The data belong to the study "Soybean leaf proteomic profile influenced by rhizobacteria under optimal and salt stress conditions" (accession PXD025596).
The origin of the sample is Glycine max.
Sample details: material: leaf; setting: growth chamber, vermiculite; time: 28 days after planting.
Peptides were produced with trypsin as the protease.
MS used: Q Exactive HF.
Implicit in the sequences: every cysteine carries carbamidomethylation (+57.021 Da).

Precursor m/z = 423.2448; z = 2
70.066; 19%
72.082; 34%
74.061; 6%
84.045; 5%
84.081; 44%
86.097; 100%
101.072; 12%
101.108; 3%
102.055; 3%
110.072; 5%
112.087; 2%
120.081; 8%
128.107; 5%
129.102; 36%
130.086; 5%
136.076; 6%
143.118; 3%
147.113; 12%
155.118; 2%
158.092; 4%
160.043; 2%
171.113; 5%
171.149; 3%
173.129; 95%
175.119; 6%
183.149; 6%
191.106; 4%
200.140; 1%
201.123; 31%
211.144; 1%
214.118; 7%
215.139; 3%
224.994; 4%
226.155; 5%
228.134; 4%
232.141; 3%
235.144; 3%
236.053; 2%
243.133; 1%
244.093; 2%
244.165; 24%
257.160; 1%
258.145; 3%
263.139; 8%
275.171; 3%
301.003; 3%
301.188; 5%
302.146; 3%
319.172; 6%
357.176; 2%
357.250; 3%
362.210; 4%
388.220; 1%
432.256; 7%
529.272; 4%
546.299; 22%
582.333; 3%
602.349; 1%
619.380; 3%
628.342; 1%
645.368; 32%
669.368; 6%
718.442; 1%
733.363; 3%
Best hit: TVVNLSGR [99%]
Modified residues: none; Monoisotopic mass: 844.4767 Da; Precursor mass error: -1.9 ppm; Precursor neutral mass: 844.475 Da; Stretches of unproven order: T1-V2
Identified fragments:
mz,ion
86.097,immonium L/I
173.129,a(2)
72.082,immonium V
645.368,y(6)
201.123,b(2)
546.299,y(5)
432.256,y(4)
214.118,int VN
74.061,a(1)
175.119,y(1)
319.172,y(3)
228.134,int NL
529.272,y(5)-17
158.092,y(1)-17
302.146,y(3)-17
232.141,y(2)
258.145,int LSG
112.087,immonium R-17
628.342,y(6)-17
200.140,int NL-28